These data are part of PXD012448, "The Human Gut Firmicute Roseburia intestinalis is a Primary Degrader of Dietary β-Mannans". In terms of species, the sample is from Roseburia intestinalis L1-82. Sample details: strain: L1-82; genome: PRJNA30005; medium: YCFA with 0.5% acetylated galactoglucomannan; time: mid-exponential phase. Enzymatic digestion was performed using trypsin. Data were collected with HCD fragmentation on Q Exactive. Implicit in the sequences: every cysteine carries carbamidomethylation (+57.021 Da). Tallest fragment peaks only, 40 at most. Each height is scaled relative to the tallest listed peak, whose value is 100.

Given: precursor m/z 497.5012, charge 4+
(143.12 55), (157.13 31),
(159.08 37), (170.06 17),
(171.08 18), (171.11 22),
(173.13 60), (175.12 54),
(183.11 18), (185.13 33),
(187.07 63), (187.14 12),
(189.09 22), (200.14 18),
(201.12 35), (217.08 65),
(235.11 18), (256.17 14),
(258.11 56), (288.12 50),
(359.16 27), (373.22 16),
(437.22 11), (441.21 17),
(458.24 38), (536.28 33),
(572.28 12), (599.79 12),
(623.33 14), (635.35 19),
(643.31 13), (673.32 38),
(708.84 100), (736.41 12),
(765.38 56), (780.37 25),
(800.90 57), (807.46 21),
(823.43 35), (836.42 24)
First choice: VTDAAIAFFRDHANPGER (very high)
Modified residues: none
Molecular formula: C87H131N27O27
Monoisotopic mass: 1985.9708 Da
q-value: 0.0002
From protein: 4Fe-4S binding domain protein (asrC, C7G5M2)
Location: 247-264
Peak annotations:
175.12  y1
458.24  y4
572.28  y5
643.31  y6
780.37  y7
599.79  y10 2+
673.32  y11 2+
708.84  y12 2+
800.90  y14 2+
836.42  y15 2+
201.12  b2
765.38  b14 2+
441.21  y4-NH3
183.11  b2-H2O
173.13  a2
157.13  int(AI-CO)
159.08  int(DA-CO)
185.13  int(AI)
187.07  int(DA)
189.09  int(TD-CO)
217.08  int(TD)
256.17  int(AAI)
258.11  int(DAA)
288.12  int(TDA)
359.16  int(TDAA)